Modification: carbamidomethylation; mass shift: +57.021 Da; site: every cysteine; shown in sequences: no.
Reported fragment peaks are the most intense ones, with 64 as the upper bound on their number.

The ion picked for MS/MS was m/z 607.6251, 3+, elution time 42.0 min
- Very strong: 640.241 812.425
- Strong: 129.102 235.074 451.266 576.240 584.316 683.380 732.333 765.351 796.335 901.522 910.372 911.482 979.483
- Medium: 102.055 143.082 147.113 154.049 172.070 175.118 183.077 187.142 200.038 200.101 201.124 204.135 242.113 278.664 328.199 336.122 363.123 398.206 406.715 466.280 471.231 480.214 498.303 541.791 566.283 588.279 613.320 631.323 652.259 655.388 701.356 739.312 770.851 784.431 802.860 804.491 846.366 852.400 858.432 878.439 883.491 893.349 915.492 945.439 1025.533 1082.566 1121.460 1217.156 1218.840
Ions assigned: 147.113 is y1 | 204.135 is y2 | 480.214 is y4 | 640.241 is y5 | 739.312 is y6 | 796.335 is y7 | 910.372 is y8 | 200.101 is b2 | 471.231 is b4 | 584.316 is b5 | 683.380 is b6 | 812.425 is b7 | 406.715 is b7 2+ | 911.482 is b8 | 1025.533 is b9 | 1082.566 is b10 | 541.791 is b10 2+ | 129.102 is y1-H2O | 732.333 is y7-CH4SO | 893.349 is y8-NH3 | 945.439 is y9-CH4SO | 1121.460 is y10-NH3 | 802.860 is y14-NH3 2+ | 183.077 is b2-NH3 | 398.206 is b7-NH3 2+ | 655.388 is a6 | 784.431 is a7 | 172.070 is internal-NG | 498.303 is internal-RIVE | 102.055 is immonium E
Likeliest peptide: AQDRIVEVNGVCM[Oxidation]EGK, probability 0.99
Modified residues: oxidation on M13
Monoisotopic mass: 1819.8557 Da
Bond coverage: 12 of 15
Protein's organism: Homo sapiens
Order taken from the database: A1-Q2, D3-R4, M13-E14

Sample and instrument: The sample comes from Homo sapiens. The proteins underwent trypsin digestion. The data were collected using HCD fragmentation.